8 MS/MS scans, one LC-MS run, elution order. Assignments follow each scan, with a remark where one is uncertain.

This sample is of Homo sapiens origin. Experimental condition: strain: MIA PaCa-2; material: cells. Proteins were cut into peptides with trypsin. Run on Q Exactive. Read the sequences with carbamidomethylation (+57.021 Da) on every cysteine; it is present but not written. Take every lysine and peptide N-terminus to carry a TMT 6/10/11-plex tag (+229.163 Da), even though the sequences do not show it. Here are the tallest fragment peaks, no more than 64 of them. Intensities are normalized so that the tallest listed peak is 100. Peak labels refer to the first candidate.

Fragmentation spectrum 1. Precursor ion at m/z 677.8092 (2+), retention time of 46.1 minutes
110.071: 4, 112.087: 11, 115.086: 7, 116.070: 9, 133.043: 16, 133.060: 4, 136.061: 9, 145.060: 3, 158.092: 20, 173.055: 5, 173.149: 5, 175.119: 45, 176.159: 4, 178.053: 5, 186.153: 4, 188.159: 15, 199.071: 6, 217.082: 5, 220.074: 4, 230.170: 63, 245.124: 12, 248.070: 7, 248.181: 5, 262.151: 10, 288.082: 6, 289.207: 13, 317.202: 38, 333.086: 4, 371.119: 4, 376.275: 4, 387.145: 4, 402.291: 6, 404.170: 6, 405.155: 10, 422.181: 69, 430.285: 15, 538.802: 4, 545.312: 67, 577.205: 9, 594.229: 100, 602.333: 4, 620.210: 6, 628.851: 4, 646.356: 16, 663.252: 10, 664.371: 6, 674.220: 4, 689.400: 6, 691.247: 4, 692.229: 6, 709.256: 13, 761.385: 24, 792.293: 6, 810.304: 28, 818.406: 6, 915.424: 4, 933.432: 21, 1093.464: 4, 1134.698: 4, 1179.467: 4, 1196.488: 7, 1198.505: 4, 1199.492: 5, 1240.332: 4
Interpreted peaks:
175.119  y1 +R
262.151  y2 +S
422.181  y3 +C
594.229  y5 +GD
709.256  y6 +N(+0.98)
810.304  y7 +T
317.202  b1 +S
430.285  b2 +L
545.312  b3 +D
646.356  b4 +T
761.385  b5 +N(+0.98)
818.406  b6 +G
933.432  b7 +D
1093.464  b8 +C
158.092  y1-NH3
245.124  y2-NH3
404.170  y3-H2O
405.155  y3-NH3
577.205  y5-NH3
691.247  y6-H2O
692.229  y6-NH3
792.293  y7-H2O
915.424  b7-H2O
289.207  a1
402.291  a2
145.060  internal N(+0.98)G-CO
173.055  internal N(+0.98)G
199.071  internal DT-H2O
217.082  internal DT
220.074  internal CS-CO
248.070  internal CS
288.082  internal N(+0.98)GD
333.086  internal GDC
112.087  Imm-R-NH3
133.043  Imm-C(cam)
230.170  whole tag
Interpretation: SLDTN(+0.98)GDCSR
Reliability: confident
Next best: none in contention
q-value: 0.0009

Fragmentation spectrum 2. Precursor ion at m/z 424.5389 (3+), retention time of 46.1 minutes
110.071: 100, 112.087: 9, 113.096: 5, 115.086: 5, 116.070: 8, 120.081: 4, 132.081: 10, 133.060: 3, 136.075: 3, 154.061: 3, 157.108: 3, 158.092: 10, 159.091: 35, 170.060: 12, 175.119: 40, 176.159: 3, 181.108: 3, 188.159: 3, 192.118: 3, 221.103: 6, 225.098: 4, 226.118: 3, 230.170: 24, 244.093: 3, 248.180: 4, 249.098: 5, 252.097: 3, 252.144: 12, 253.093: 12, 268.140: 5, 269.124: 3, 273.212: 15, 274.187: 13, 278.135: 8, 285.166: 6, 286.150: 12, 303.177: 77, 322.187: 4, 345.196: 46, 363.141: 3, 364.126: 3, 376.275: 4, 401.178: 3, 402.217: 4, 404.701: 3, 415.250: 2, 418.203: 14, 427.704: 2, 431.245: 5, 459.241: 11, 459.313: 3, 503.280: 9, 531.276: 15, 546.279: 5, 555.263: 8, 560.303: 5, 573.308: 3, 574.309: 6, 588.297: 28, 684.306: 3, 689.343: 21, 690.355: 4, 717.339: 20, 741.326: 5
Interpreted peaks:
175.119  y1 +R
303.177  y2 +Q
418.203  y3 +N(+0.98)
555.263  y4 +H
278.135  y4^2
684.306  y5 +E
741.326  y6 +G
345.196  b1 +D
531.276  b2 +W
588.297  b3 +G
717.339  b4 +E
427.704  b5^2 +H
157.108  y1-H2O
158.092  y1-NH3
285.166  y2-H2O
286.150  y2-NH3
401.178  y3-NH3
503.280  a2
560.303  a3
689.343  a4
225.098  internal HN(+0.98)-CO
244.093  internal N(+0.98)Q
253.093  internal HN(+0.98)
110.071  Imm-H
112.087  Imm-R-NH3
159.091  Imm-W
230.170  whole tag
Interpretation: DWGEHN(+0.98)QR
Reliability: confident
Next best: none in contention
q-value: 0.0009

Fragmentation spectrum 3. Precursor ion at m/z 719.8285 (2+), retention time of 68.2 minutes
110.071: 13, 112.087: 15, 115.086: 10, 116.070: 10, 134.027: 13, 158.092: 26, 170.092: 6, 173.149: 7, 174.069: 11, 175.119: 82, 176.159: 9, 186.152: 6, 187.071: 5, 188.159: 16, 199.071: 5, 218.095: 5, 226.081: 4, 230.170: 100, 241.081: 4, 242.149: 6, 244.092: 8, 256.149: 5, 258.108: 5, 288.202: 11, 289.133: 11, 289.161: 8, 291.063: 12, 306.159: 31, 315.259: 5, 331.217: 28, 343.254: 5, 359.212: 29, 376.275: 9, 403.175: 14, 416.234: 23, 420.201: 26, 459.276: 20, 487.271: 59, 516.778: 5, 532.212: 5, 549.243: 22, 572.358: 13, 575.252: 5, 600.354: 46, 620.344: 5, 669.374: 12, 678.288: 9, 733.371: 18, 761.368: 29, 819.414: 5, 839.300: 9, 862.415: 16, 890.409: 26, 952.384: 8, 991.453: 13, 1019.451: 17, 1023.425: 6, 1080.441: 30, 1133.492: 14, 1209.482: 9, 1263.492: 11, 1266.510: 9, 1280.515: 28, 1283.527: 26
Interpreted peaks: -
Interpretation: no peptide assigned

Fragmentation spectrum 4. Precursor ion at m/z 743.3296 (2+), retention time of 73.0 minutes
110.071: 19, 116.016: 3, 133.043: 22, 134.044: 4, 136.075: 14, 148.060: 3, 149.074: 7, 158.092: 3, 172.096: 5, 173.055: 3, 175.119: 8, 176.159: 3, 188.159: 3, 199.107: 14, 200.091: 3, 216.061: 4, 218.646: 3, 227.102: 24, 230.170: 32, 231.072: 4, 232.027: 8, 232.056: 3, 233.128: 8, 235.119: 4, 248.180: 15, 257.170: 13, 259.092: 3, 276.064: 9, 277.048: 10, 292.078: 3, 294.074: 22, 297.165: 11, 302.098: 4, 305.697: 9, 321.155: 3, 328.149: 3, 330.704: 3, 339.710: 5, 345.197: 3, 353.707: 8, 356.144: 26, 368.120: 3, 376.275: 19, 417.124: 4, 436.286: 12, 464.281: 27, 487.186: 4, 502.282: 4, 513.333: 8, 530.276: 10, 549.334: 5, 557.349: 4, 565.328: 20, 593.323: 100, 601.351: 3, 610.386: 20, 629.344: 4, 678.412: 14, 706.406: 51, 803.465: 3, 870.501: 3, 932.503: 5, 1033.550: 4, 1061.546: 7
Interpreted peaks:
134.044  y1 +D
294.074  y2 +C
464.281  b2 +PH
593.323  b3 +E
706.406  b4 +I
803.465  b5 +P
932.503  b6 +E
1061.546  b7 +E
276.064  y2-H2O
436.286  a2
565.328  a3
678.412  a4
1033.550  a7
199.107  internal PE-CO
227.102  internal PE
259.092  internal EE
292.078  internal MC
356.144  internal PEE
487.186  internal PEEM
110.071  Imm-H
133.043  Imm-C(cam)
230.170  whole tag
Interpretation: PHEIPEEMCD
Reliability: confident
Next best: none in contention

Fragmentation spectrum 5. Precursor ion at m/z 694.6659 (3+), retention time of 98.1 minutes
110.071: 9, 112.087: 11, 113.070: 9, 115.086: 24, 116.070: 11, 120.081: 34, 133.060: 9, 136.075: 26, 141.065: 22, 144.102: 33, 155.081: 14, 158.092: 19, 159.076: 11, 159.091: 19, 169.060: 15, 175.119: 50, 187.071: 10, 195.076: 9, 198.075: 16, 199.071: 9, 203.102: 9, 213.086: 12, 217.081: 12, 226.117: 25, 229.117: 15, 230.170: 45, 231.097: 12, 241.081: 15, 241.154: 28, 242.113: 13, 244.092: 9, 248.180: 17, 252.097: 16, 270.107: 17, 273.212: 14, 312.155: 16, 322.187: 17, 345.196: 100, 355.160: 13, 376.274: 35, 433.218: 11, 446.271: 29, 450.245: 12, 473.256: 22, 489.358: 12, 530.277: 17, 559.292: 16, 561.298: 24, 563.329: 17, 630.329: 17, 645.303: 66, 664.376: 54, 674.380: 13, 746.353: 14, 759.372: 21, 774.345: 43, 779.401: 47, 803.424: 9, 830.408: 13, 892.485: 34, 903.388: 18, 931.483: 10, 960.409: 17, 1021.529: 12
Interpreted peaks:
175.119  y1 +R
322.187  y2 +F
450.245  y3 +Q
563.329  y4 +L
664.376  y5 +T
779.401  y6 +D
892.485  y7 +I
1021.529  y8 +E
345.196  b1 +N(+0.98)
473.256  b2 +Q
530.277  b3 +G
645.303  b4 +D
774.345  b5 +E
903.388  b6 +E
960.409  b7 +G
158.092  y1-NH3
433.218  y3-NH3
746.353  a5
141.065  internal GT-H2O
159.076  internal GT
169.060  internal EG-H2O
187.071  internal EG
199.071  internal DT-H2O
203.102  internal TE-CO
213.086  internal TE-H2O
217.081  internal DT
229.117  internal ID
231.097  internal TE
112.087  Imm-R-NH3
120.081  Imm-F
230.170  whole tag
Interpretation: N(+0.98)QGDEEGTEIDTLQFR
Reliability: confident
Next best: none in contention
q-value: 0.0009

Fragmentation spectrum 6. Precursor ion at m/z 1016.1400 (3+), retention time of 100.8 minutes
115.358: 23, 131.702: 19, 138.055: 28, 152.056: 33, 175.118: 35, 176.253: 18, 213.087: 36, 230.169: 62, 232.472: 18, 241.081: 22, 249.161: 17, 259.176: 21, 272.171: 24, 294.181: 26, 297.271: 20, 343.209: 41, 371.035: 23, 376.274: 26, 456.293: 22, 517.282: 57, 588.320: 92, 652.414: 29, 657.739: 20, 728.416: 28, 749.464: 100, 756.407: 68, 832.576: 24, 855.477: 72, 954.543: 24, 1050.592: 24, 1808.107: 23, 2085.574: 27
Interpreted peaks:
175.118  y1 +R
272.171  y2 +P
343.209  y3 +A
456.293  y4 +I
652.414  y6 +PV
749.464  y7 +P
1050.592  y10 +ETA
517.282  b3 +GTE
588.320  b4 +A
756.407  b6 +PA
855.477  b7 +V
954.543  b8 +V
728.416  a6
294.181  internal PPV
230.169  whole tag
Interpretation: GTEAPAVVT(+79.97)EEEDDDEETAPPVIAPR
Reliability: probable
Next best: none in contention
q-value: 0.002

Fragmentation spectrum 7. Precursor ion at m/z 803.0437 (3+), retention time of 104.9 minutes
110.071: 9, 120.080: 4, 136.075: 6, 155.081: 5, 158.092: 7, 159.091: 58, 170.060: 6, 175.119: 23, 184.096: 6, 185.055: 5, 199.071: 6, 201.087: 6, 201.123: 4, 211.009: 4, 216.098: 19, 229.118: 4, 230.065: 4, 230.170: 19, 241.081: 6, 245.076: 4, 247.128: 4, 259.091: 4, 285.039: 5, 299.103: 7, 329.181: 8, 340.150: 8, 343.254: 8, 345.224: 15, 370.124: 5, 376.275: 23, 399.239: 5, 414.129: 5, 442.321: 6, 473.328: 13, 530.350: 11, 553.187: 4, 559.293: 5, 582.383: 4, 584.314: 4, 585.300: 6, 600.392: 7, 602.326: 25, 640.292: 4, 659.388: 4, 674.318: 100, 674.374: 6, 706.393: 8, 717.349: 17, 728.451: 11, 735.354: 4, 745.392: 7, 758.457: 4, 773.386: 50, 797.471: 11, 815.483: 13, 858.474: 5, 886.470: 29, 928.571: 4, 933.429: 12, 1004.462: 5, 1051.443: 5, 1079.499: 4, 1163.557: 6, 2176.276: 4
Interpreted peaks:
175.119  y1 +R
345.224  y3 +GL
602.326  y5 +QE
717.349  y6 +N(+0.98)
933.429  y8 +SE
1004.462  y9 +A
559.293  b3 +EAE
674.318  b4 +D
773.386  b5 +V
886.470  b6 +I
158.092  y1-NH3
584.314  y5-H2O
585.300  y5-NH3
745.392  a5
858.474  a6
201.087  internal AE
245.076  internal ED
399.239  internal VIW
159.091  Imm-W
230.170  whole tag
Interpretation: EAEDVIWEDSASEN(+0.98)QEGLR
Reliability: confident
Next best: none in contention
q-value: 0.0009

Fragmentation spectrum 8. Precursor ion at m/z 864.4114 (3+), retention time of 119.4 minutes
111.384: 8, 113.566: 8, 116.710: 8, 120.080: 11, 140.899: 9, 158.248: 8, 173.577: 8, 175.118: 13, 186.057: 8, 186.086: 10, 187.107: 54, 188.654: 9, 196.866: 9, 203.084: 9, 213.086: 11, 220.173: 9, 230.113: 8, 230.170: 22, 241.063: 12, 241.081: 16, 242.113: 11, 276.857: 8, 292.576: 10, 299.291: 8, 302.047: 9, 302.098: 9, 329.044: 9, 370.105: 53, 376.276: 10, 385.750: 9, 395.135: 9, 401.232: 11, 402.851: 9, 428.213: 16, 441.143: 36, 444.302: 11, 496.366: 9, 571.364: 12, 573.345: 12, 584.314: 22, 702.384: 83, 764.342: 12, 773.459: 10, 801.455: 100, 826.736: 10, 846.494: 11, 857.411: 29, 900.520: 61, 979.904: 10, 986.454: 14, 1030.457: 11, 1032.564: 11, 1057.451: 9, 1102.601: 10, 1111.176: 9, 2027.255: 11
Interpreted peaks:
187.107  y2 +PA
428.213  y5 +PGS
584.314  y6 +R
857.411  y9 +GTD
986.454  y10 +E
444.302  b2 +TL
573.345  b3 +E
702.384  b4 +E
801.455  b5 +V
900.520  b6 +V
1102.601  b8 +MA
773.459  a5
203.084  internal MA
242.113  internal PGS
302.098  internal DEG
230.170  whole tag
Interpretation: TLEEVVMAEEEDEGTDRPGSPA via the M+1 peak
Reliability: confident
Next best: none in contention
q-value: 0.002